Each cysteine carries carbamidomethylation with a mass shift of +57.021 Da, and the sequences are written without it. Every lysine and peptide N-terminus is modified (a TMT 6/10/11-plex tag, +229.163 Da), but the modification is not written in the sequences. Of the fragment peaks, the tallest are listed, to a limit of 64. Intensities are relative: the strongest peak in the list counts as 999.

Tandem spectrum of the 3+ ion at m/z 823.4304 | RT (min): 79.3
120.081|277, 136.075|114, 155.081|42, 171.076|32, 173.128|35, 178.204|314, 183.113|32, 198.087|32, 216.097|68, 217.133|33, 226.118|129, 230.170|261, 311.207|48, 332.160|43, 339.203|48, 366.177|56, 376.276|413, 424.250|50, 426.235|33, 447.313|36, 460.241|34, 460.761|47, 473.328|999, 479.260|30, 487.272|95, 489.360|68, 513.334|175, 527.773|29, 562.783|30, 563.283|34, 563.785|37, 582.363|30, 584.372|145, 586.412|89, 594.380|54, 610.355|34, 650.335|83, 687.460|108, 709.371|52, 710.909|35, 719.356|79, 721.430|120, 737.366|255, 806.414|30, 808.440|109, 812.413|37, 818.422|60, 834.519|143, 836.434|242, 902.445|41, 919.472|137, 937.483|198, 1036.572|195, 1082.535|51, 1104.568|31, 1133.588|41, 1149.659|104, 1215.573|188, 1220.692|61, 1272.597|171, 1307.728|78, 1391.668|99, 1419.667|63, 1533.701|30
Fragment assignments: 376.276 [y1 +K], 473.328 [y2 +P], 586.412 [y3 +I], 687.460 [y4 +T], 487.272 [b3 +AGE], 650.335 [b4 +Y], 737.366 [b5 +S], 836.434 [b6 +V], 937.483 [b7 +T], 1215.573 [b9 +YD], 1272.597 [b10 +G], 1419.667 [b11 +F], 1533.701 [b12 +N], 719.356 [b5-H2O], 818.422 [b6-H2O], 919.472 [b7-H2O], 1082.535 [b8-H2O], 709.371 [a5], 808.440 [a6], 1391.668 [a11], 198.087 [internal NT-H2O], 216.097 [internal NT], 120.081 [immonium F], 136.075 [immonium Y], 230.170 [intact tag]
Leading candidate: AGEYSVTYDGFNTFTIPK
Estimated confidence: secure
PTMs: only the fixed ones; Formula: C109[13C]8H172N22[15N]2O34; Precursor error: +0.7 ppm; Explained intensity: 62%; Bond coverage: 13 of 17; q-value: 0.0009; Observed mass: 2467.269 Da; Residues whose order the peaks leave open: A1-E3, Y8-D9, T13-F14

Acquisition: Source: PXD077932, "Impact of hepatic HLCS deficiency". Source species: Mus musculus. Experimental condition: run type: fraction series; material: liver; genotype: Hlcs floxed; time: 24 h fasted; tmt mix: eGFP-injected control and iCre-injected Hlcs liver knockout; fraction: 7. Protein digestion was performed with trypsin. For these measurements the instrument was Orbitrap Fusion Lumos and fragmentation was done by HCD.